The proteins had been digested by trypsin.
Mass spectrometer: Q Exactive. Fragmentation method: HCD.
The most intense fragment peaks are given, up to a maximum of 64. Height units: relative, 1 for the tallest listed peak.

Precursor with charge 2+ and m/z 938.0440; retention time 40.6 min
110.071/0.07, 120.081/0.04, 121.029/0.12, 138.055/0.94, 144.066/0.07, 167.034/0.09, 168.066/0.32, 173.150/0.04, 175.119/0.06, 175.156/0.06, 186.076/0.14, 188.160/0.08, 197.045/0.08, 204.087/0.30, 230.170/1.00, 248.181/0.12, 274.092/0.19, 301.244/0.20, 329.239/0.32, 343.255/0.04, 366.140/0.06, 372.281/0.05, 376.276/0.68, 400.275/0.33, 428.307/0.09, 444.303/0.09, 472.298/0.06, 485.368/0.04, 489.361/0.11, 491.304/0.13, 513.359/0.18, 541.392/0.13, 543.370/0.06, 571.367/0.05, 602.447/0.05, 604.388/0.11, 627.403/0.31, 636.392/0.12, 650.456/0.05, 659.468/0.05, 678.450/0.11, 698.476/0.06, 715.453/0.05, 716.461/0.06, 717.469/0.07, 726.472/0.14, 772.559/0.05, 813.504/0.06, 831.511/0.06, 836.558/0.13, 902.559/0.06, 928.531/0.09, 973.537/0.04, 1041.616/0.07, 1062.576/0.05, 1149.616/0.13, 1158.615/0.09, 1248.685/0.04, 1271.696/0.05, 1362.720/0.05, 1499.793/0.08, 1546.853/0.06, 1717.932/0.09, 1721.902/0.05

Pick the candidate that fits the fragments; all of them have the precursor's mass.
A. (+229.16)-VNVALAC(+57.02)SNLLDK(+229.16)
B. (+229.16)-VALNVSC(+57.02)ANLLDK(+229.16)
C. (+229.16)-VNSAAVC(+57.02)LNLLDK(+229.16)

(+229.16)-VALNVSC(+57.02)ANLLDK(+229.16), listed as B. Matched b and y ions: 12 for A, 21 for B and 10 for C.

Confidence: confident
Identified fragments:
y1	376.276
y2	491.304
y3	604.388
y4	717.469
y5	831.511
y6	902.559
y7	1062.576
y8	1149.616
y9	1248.685
y10	1362.720
y12	1546.853
b1	329.239
b2	400.275
b3	513.359
b4	627.403
b5	726.472
b6	813.504
b7	973.537
b9	1158.615
b10	1271.696
b12	1499.793
a1	301.244
a2	372.281
a3	485.368
a5	698.476
intact tag	230.170